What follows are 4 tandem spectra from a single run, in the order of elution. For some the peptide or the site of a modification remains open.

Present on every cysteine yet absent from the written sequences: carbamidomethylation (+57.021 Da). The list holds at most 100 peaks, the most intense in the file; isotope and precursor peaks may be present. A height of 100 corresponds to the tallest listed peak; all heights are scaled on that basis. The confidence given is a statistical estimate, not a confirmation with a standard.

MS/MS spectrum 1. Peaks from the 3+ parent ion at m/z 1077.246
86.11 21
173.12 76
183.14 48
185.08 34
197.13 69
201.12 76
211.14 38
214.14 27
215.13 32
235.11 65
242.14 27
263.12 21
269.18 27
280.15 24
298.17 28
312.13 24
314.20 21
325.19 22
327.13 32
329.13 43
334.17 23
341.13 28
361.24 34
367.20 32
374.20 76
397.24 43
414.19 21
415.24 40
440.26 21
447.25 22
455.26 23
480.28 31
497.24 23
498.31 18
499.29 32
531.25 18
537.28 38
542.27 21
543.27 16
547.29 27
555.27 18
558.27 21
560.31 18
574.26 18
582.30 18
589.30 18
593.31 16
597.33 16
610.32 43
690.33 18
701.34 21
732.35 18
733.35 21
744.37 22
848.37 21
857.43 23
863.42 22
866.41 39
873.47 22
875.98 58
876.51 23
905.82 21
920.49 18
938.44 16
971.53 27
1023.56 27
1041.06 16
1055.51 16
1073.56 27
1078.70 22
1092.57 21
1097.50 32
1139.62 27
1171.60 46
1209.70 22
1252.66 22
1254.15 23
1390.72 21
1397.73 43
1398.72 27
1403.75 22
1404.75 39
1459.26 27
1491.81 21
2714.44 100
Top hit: SLITTPIYYVNDVPHIGHAYTTLIADTLK (confidence 60%)
Ions assigned:
m/z 1403.75: y13
m/z 875.98: y16(2+)
m/z 1252.66: y22(2+)
m/z 2714.44: y24
m/z 314.20: b3
m/z 857.43: b15(2+)
m/z 397.24: b4-H2O

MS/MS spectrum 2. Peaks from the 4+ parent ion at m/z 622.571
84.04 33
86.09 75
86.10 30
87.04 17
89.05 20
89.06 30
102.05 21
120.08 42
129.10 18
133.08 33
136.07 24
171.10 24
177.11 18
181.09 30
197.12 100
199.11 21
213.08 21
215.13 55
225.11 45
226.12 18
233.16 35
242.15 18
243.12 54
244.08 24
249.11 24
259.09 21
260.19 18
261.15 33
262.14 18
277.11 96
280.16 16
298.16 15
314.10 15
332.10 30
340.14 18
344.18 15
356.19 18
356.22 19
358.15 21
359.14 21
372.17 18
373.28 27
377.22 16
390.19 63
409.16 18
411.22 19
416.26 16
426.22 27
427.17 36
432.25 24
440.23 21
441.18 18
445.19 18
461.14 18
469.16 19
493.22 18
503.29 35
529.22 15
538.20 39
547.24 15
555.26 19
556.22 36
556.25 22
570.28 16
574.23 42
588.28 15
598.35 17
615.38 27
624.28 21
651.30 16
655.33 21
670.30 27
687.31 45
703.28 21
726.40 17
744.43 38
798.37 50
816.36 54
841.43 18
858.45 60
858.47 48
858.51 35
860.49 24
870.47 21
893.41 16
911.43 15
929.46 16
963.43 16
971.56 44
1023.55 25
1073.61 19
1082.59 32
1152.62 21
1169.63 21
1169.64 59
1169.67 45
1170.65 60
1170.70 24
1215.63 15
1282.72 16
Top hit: EIDSEIELFEIPTINENQIIK (confidence 99%)
PTMs: none
Calculated monoisotopic mass: 2486.2792 Da
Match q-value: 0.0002
Ions assigned:
m/z 373.28: y3
m/z 615.38: y5
m/z 744.43: y6
m/z 858.47: y7
m/z 971.56: y8
m/z 1169.64: y10
m/z 1282.72: y11
m/z 358.15: b3
m/z 445.19: b4
m/z 574.23: b5
m/z 687.31: b6
m/z 816.36: b7
m/z 929.46: b8
m/z 598.35: y5-NH3
m/z 726.40: y6-H2O
m/z 841.43: y7-NH3
m/z 1152.62: y10-NH3
m/z 427.17: b4-H2O
m/z 556.22: b5-H2O
m/z 911.43: b8-H2O
m/z 102.05: a1
m/z 314.10: internal-DSE-H2O
m/z 332.10: internal-DSE
m/z 372.17: internal-EIE
m/z 84.04: imm. E-H2O
m/z 120.08: imm. F
m/z 1170.65: y10 M+1

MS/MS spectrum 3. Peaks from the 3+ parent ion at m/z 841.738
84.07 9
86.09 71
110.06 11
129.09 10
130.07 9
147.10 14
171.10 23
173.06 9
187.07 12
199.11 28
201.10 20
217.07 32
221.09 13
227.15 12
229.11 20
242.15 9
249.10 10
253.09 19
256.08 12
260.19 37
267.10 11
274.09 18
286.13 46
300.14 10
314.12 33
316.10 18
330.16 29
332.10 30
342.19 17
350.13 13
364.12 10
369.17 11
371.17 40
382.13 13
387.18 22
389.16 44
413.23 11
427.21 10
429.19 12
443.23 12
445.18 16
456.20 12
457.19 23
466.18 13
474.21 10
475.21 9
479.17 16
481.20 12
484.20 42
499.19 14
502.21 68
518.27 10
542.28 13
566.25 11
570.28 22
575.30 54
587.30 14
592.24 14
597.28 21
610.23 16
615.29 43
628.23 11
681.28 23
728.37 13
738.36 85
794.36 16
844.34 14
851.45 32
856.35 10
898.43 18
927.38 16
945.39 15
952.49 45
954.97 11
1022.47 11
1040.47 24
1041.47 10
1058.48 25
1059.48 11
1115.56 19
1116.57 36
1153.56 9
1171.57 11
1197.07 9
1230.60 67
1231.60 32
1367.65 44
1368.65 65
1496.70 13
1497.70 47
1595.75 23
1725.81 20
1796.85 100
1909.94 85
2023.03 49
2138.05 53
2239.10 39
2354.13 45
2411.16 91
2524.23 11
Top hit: LGDTDLIAEVEHDYTIYGEELK (confidence 99%)
PTMs: none
Calculated monoisotopic mass: 2522.2064 Da
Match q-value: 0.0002
Ions assigned:
m/z 518.27: y4
m/z 575.30: y5
m/z 738.36: y6
m/z 851.45: y7
m/z 952.49: y8
m/z 1115.56: y9
m/z 1230.60: y10
m/z 1367.65: y11
m/z 1496.70: y12
m/z 1595.75: y13
m/z 898.43: y15(2+)
m/z 954.97: y16(2+)
m/z 387.18: b4
m/z 502.21: b5
m/z 615.29: b6
m/z 728.37: b7
m/z 1197.07: y21-NH3(2+)
m/z 369.17: b4-H2O
m/z 484.20: b5-H2O
m/z 597.28: b6-H2O
m/z 382.13: internal-EHD
m/z 86.09: imm. L/I
m/z 1231.60: y10 M+1
m/z 1368.65: y11 M+1

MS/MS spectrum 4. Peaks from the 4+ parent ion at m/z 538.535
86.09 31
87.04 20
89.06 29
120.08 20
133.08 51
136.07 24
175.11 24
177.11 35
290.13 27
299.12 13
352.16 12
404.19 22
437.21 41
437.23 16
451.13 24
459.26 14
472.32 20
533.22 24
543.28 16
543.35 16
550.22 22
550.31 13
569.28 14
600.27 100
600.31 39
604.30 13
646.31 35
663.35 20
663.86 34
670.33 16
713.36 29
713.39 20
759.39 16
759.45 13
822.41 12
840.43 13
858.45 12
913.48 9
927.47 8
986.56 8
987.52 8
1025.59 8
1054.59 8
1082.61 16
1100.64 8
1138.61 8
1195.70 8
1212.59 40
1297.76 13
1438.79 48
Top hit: DKLGEIGDIRDILIYFDR (confidence 90%)
PTMs: none
Calculated monoisotopic mass: 2150.1372 Da
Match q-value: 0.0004
Ions assigned:
m/z 437.21: y3
m/z 600.27: y4
m/z 713.36: y5
m/z 543.28: b5
m/z 713.39: b7
m/z 1212.59: b11
m/z 663.35: b12(2+)
m/z 1438.79: b13
m/z 86.09: imm. L/I
m/z 120.08: imm. F

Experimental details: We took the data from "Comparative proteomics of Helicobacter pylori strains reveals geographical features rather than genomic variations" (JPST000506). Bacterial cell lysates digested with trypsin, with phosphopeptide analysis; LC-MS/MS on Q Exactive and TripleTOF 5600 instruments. The sample: organism: Helicobacter pylori. Proteins were digested with trypsin.